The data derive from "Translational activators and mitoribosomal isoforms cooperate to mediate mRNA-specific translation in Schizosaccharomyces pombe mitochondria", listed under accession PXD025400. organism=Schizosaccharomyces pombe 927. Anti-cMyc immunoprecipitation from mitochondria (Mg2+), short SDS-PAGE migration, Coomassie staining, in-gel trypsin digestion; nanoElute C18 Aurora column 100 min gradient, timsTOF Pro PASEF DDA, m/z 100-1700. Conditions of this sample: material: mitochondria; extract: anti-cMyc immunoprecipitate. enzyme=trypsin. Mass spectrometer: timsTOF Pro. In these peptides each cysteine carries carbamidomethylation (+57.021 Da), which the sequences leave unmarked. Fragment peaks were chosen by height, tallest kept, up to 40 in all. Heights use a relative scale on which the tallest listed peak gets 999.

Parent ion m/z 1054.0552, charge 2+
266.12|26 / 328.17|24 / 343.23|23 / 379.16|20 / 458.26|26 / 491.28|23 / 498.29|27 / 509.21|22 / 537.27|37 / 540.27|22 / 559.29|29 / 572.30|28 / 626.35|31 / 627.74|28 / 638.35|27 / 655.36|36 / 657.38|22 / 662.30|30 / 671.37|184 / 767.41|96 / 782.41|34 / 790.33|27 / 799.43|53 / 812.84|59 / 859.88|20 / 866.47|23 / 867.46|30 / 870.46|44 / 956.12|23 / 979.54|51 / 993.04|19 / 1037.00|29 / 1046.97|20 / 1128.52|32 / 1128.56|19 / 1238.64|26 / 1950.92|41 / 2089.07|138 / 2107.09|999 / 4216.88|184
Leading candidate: ISGLSNVQAEELVEFSSGIK - 0.90
Chemical formula: C92H151N23O33 | Theoretical neutral mass: 2106.0845 Da | Bonds covered: 9 of 19 | Source protein: ATP synthase subunit alpha, mitochondrial (atp1, P24487) | Protein's organism: Schizosaccharomyces pombe | Precursor neutral mass: 2106.096 Da
Annotation: parent at 2107.09, b7 at 671.37, b8 at 799.43, y9 at 979.54, b9 at 870.46, b8-NH3 at 782.41, b6 at 572.30, y6 at 638.35, b5 at 458.26, y8 at 866.47, y5 at 491.28, b11 at 1128.56